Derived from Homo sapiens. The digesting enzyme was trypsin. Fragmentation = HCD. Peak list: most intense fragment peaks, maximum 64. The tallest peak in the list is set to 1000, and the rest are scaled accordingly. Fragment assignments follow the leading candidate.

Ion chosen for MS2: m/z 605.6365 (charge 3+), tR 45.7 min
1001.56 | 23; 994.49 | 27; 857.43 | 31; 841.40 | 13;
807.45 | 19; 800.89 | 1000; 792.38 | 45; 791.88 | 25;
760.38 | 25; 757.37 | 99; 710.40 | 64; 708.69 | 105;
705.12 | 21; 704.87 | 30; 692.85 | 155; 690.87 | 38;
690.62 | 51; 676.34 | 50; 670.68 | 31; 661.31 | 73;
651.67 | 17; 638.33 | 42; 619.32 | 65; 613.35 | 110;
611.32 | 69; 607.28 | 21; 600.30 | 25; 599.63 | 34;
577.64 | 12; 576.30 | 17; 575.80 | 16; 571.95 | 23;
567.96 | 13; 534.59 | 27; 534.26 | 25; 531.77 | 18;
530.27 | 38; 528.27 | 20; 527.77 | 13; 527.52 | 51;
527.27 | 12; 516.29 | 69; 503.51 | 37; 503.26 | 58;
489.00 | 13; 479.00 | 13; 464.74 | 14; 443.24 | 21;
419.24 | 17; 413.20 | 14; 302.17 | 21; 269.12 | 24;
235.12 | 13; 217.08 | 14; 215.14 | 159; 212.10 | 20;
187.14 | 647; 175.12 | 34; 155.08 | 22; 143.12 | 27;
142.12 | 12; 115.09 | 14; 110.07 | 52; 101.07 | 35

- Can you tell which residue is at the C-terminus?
  R = arginine.

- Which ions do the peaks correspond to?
  175.12 y1 +R | 443.24 y4 +PGN | 530.27 y5 +S | 661.31 y6 +M | 760.38 y7 +V | 994.49 y9 +PH | 575.80 y10 2+ +R | 611.32 y11 2+ +A | 692.85 y12 2+ +Y | 757.37 y13 2+ +E | 800.89 y14 2+ +S | 534.26 y14 3+ | 857.43 y15 2+ +L | 571.95 y15 3+ | 215.14 b2 +TL | 302.17 b3 +S | 528.27 b9 2+ | 791.88 y14-H2O 2+ | 792.38 y14-NH3 2+ | 413.20 b4-H2O | 187.14 a2 | 599.63 precursor-H2O 3+ | 155.08 PG internal | 217.08 SE internal | 235.12 PH internal | 269.12 PGN internal | 110.07 imm H | 534.59 y14 3+ iso1 | 576.30 y10 2+ iso1

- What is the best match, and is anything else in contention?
  TLSEYARPHVMSPGNR
Confidence: secure, 99%
Next best: none